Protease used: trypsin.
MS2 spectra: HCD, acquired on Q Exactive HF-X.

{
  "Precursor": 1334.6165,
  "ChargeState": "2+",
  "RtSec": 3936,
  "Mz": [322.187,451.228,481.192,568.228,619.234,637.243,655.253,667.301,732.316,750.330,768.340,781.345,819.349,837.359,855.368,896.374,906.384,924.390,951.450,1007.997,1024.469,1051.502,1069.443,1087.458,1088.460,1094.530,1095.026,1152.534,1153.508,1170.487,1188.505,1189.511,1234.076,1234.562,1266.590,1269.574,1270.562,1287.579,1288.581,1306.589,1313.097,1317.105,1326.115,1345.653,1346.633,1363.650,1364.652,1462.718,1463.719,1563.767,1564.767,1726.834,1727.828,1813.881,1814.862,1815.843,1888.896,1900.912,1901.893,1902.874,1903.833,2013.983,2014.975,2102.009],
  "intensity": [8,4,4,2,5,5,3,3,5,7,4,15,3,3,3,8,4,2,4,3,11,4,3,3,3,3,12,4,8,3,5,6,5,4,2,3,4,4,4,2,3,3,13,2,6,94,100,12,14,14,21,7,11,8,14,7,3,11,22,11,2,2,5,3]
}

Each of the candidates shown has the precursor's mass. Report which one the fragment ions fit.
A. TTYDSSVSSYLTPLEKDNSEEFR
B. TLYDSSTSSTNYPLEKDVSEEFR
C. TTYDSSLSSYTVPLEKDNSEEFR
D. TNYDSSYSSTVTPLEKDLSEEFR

C, namely TTYDSSLSSYTVPLEKDNSEEFR. Compare the matched b and y ions: 14 for A, 9 for B, 21 for C and 5 for D.

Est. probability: 0.99
Peak identities:
1364.652  y11 M+1
1363.650  y11
1564.767  y13 M+1
781.345  y6
1563.767  y13
1463.719  y12 M+1
1326.115  p-17(2+)
1462.718  y12
1727.828  y14 M+1
1900.912  y16
1024.469  y8
896.374  y7
1813.881  y15
1153.508  y9
322.187  y2
750.330  b7-18
1726.834  y14
1189.511  b11-18 M+1
1346.633  y11-17
1188.505  b11-18
2014.975  y17 M+1
637.243  b6-18
1288.581  b12-18 M+1
481.192  b4
768.340  b7
451.228  y3
1287.579  b12-18
1088.460  b10-18 M+1
837.359  b8-18
667.301  y5
1094.530  y19(2+)
1087.458  b10-18
655.253  b6
855.368  b8
924.390  b9-18
1345.653  y11-18
568.228  b5
2013.983  y17
1266.590  y10